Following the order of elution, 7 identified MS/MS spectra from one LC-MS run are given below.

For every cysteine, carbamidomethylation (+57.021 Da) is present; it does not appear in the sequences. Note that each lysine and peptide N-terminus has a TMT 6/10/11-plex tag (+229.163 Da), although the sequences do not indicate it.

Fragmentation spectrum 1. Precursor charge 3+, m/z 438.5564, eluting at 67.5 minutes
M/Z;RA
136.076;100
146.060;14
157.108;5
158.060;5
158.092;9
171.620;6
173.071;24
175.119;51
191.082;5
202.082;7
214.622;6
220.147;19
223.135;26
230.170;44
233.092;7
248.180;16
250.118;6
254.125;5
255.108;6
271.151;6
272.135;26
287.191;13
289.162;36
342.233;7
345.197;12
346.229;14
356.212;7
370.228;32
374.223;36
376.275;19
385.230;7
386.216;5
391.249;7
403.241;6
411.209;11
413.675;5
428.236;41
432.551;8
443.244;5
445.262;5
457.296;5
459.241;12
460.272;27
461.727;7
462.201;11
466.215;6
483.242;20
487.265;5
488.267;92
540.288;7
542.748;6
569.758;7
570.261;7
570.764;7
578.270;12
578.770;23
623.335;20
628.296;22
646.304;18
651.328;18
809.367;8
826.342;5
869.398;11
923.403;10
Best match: GSNYW[Dioxidation]RNR - 0.90
Modified residues: dioxidation on W5
Molecular formula: C53[13C]4H85N18[15N]O17
Precursor mass error: -0.1 ppm
Matched intensity: 62%
Backbone bonds with an ion: 7 of 7
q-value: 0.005
Observed mass: 1312.647 Da
Peak identities:
136.08	immonium Y
488.27	b3
175.12	y1
230.17	intact tag
428.24	y3-NH3
289.16	y2
374.22	b2
460.27	a3
272.14	y2-NH3
223.14	y3 2+
623.34	a4
651.33	b4
646.30	y4-NH3
346.23	a2
287.19	b1
869.40	b5
923.40	y6-NH3
158.09	y1-NH3
809.37	y5-NH3
432.55	prec-H2O 3+
356.21	b2-H2O
202.08	SN internal
214.62	y3-NH3 2+
271.15	y2-H2O
445.26	y3
157.11	y1-H2O

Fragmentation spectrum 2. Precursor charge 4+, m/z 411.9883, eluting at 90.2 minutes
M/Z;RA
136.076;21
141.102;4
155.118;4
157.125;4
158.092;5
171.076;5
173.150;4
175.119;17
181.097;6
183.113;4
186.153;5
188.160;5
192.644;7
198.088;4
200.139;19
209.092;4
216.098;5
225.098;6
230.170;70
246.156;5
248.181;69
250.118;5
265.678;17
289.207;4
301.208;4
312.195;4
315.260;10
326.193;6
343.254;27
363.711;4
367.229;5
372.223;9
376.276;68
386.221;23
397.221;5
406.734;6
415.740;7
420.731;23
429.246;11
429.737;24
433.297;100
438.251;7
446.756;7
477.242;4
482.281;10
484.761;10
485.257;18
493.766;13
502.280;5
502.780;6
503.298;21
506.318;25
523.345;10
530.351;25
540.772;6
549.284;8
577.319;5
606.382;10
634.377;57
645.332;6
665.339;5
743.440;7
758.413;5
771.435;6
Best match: LYQHSQQPGK with an M+1 precursor - 0.99
Modified residues: only the fixed ones
Molecular formula: C68[13C]8H120N18[15N]2O20
Matched intensity: 63%
Backbone bonds with an ion: 9 of 9
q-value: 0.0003
Observed mass: 1643.924 Da (M+1 peak)
Peak identities:
433.30	y2
230.17	intact tag
376.28	y1
634.38	b3
343.25	b1
506.32	b2
530.35	y3
429.74	b5 2+
420.73	b5-H2O 2+
386.22	b4 2+
136.08	immonium Y
485.26	b6-NH3 2+
265.68	y3 2+
493.77	b6 2+
606.38	a3
315.26	a1
484.76	b6-H2O 2+
549.28	b7-NH3 2+
743.44	a4
771.44	b4
225.10	HS internal
216.10	SQ internal
198.09	SQ-H2O internal

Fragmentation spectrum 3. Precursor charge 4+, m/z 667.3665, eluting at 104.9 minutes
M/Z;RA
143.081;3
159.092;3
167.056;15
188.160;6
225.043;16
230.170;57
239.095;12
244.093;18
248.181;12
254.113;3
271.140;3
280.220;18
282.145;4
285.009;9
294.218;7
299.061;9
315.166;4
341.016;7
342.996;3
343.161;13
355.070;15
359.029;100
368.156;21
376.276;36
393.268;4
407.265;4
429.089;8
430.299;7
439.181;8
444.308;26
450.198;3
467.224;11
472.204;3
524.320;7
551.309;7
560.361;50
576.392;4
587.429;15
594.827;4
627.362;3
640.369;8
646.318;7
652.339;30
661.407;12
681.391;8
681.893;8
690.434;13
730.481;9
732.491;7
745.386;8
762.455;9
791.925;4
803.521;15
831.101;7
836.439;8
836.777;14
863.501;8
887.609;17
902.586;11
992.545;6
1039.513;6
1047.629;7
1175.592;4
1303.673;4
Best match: KPECQSDWQCPGKK with an M+2 precursor - 0.99
Modified residues: only the fixed ones
Molecular formula: C105[13C]16H194N26[15N]4O32S2
Matched intensity: 32%
Backbone bonds with an ion: 9 of 13
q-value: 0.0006
Observed mass: 2665.437 Da (M+2 peak)
Peak identities:
230.17	intact tag
376.28	y1
652.34	b7 2+
444.31	y4 2+
887.61	y4
587.43	b1
681.89	y7 2+ 13C
681.39	y7 2+
745.39	b8 2+
524.32	y5 2+
294.22	b1 2+
551.31	b5 2+
1047.63	y5
1039.51	y13 2+
594.83	b6 2+
407.27	b3 2+
1303.67	b7
159.09	immonium W

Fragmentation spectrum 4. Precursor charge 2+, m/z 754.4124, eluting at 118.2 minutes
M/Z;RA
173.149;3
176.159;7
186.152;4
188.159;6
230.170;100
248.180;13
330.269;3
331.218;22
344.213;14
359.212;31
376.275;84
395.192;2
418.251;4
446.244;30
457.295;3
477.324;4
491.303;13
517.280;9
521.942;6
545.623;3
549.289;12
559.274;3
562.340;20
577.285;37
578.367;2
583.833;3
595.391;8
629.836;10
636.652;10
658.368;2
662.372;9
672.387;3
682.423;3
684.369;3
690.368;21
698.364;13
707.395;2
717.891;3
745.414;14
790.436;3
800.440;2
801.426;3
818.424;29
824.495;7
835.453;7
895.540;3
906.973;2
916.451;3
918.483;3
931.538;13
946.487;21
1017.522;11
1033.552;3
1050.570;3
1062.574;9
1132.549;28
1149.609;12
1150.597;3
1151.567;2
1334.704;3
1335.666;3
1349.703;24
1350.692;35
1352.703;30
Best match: ESMLQQADK - 0.99
Modified residues: only the fixed ones
Molecular formula: C58[13C]8H112N14[15N]2O21S
Precursor mass error: -1.0 ppm
Matched intensity: 67%
Backbone bonds with an ion: 8 of 8
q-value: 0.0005
Observed mass: 1506.810 Da
Cleavage: one end was not made by the enzyme
Peak identities:
230.17	intact tag
376.28	y1
577.29	b3
359.21	b1
446.24	b2
818.42	b5
1132.55	b8
331.22	a1
690.37	b4
946.49	b6
562.34	y3
745.41	prec-H2O 2+
491.30	y2
931.54	y6
549.29	a3
1149.61	y8
1017.52	b7
662.37	a4
1062.57	y7
418.25	a2
801.43	y5-NH3
672.39	y4-H2O
790.44	a5
559.27	b3-H2O
800.44	y5-H2O

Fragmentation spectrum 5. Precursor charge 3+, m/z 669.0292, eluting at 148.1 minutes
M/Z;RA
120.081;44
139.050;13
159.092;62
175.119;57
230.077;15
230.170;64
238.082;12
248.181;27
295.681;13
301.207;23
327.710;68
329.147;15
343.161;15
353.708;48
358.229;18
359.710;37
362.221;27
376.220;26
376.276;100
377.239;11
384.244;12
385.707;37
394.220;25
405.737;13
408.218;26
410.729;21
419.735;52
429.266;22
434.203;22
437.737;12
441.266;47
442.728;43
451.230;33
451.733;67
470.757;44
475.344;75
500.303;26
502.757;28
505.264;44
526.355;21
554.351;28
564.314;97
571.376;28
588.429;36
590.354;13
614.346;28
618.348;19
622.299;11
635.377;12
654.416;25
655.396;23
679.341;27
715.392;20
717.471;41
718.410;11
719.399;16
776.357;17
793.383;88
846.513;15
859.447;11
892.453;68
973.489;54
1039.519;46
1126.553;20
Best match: QAANTSGNWEELVK - 0.99
Modified residues: only the fixed ones
Molecular formula: C82[13C]8H143N21[15N]2O28
Precursor mass error: -1.2 ppm
Matched intensity: 27%
Backbone bonds with an ion: 12 of 13
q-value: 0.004
Observed mass: 2004.066 Da
Cleavage: one end was not made by the enzyme
Peak identities:
376.28	y1
475.34	y2
230.17	intact tag
159.09	immonium W
973.49	b8
717.47	y4
588.43	y3
614.35	b4
500.30	b3
429.27	b2
715.39	b5
358.23	b1
846.51	y5
859.45	b7

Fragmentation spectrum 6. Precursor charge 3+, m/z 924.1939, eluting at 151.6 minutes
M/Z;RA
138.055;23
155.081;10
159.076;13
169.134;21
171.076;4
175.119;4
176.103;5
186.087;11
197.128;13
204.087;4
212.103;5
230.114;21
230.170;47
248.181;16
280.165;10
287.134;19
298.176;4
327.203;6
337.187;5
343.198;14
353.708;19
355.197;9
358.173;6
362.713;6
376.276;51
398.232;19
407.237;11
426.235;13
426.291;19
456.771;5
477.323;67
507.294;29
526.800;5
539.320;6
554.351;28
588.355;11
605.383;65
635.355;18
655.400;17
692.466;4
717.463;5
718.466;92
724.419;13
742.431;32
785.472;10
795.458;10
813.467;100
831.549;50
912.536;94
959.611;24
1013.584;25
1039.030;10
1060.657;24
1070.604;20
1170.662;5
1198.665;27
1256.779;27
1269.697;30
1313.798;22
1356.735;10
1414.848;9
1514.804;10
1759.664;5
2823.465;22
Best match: PVQTSAVTGQASTGPVTQIIQTK - 0.99
Modified residues: only the fixed ones
Molecular formula: C115[13C]8H210N30[15N]2O39
Precursor mass error: -1.6 ppm
Matched intensity: 83%
Backbone bonds with an ion: 20 of 22
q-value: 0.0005
Observed mass: 2769.560 Da
Peak identities:
813.47	b6
912.54	b7
718.47	y4
477.32	y2
605.38	y3
376.28	y1
831.55	y5
230.17	intact tag
742.43	b5
1269.70	b11
554.35	b3
1198.67	b10
1256.78	y9
1013.58	b8
1060.66	y7
959.61	y6
1313.80	y10
230.11	QT internal
169.13	PV-CO internal
1070.60	b9
426.29	b2
287.13	TGQ internal
655.40	b4
343.20	TQI internal
724.42	b5-H2O
426.24	PVTQ internal
197.13	PV internal
159.08	SA internal
186.09	GQ internal
588.36	y3-NH3
155.08	GP internal
795.46	b6-H2O
1356.74	b12
785.47	a6
280.17	PVT-H2O internal
1514.80	b14
1414.85	y11
355.20	TGPV internal
358.17	TGQA internal
539.32	PVTQI internal
1170.66	a10
212.10	QT-H2O internal
298.18	PVT internal

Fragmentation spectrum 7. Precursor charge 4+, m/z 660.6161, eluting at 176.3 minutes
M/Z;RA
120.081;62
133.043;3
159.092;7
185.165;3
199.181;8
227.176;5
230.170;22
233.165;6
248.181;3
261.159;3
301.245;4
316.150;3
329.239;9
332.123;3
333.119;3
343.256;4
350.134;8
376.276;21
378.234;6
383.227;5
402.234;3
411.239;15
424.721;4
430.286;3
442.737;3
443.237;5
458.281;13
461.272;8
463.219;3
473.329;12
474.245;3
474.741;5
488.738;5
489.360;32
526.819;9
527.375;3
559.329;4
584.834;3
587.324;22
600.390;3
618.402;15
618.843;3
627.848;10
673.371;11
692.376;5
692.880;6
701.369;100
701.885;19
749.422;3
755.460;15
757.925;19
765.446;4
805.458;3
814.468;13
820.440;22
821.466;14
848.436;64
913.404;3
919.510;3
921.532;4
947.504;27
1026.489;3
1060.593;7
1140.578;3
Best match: VEENFVILFSDLTM[Oxidation]HELK with an M+1 precursor - 0.90
Modified residues: oxidation on M14
Molecular formula: C115[13C]8H194N24[15N]2O35S
Matched intensity: 71%
Backbone bonds with an ion: 11 of 17
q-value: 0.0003
Observed mass: 2638.435 Da (M+1 peak)
Peak identities:
701.37	b4
848.44	b5
120.08	immonium F
489.36	y2
947.50	b6
230.17	intact tag
820.44	a5
587.32	b3
376.28	y1
755.46	y4
618.40	y3
458.28	b2
673.37	a4
329.24	b1
350.13	FSD internal
199.18	IL-CO internal
1060.59	b7
233.17	LF-CO internal
378.23	y4 2+
443.24	y5-NH3 2+
227.18	IL internal
559.33	a3
301.25	a1
919.51	a6
430.29	a2
332.12	FSD-H2O internal
316.15	SDL internal
463.22	LFSD internal
261.16	LF internal
600.39	y3-H2O

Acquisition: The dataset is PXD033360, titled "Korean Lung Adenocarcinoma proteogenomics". The origin of the sample is Homo sapiens. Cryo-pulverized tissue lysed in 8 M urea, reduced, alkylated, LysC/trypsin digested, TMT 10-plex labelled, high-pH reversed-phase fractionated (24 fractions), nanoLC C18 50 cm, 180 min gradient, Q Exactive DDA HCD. Sample details: material: lung tissue; clinical group: never-smoker lung adenocarcinoma without EGFR or ALK alteration; extract: tryptic peptides, high-pH reversed-phase fraction, global proteome; fraction: 10. Peptides were generated by digestion with trypsin. Instrument and fragmentation method: Q Exactive, HCD.